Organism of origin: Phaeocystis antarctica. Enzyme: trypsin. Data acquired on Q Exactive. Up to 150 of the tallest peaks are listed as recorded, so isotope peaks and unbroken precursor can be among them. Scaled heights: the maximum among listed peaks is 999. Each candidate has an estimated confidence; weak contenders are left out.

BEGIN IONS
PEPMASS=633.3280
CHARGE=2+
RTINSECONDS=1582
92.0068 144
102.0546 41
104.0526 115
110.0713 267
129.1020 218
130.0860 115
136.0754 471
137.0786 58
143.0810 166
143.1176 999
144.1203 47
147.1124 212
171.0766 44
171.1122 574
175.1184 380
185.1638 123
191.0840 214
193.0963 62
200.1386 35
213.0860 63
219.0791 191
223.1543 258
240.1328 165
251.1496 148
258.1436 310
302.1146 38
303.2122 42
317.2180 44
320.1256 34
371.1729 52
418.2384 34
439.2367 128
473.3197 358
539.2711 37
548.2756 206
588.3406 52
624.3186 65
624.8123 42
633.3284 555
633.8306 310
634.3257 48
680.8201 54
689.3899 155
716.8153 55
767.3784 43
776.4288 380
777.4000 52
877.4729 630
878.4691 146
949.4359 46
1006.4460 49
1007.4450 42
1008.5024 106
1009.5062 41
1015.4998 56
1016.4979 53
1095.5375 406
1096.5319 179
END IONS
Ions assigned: 175.1184 [y1], 303.2122 [y2], 473.3197 [y4], 588.3406 [y5], 689.3899 [y6], 776.4288 [y7], 877.4729 [y8], 439.2367 [y8^2], 1008.5024 [y9], 1095.5375 [y10], 548.2756 [y10^2], 171.1122 [b2], 258.1436 [b3], 539.2711 [y10-18^2], 240.1328 [b3-18], 371.1729 [b4-18], 143.1176 [a2], 624.3186 [precursor-18^2], 624.8123 [precursor-17^2], 633.3284 [precursor^2], 191.0840 [internal SM-28], 219.0791 [internal SM], 302.1146 [internal SMT-18], 320.1256 [internal SMT], 104.0526 [imm(M)], 144.1203 [a2 iso1], 633.8306 [precursor^2 iso1], 878.4691 [y8 iso1], 1009.5062 [y9 iso1], 1096.5319 [y10 iso1]
Best hit: AVSMTSTDGLKR, 99%
Modified residues: none | Chemical formula: C51H92N16O19S | Monoisotopic mass: 1264.6445 Da | Intensity explained: 70% | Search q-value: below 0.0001 | Measured neutral mass: 1264.641 Da | Order taken from the database: A1-V2, G9-L10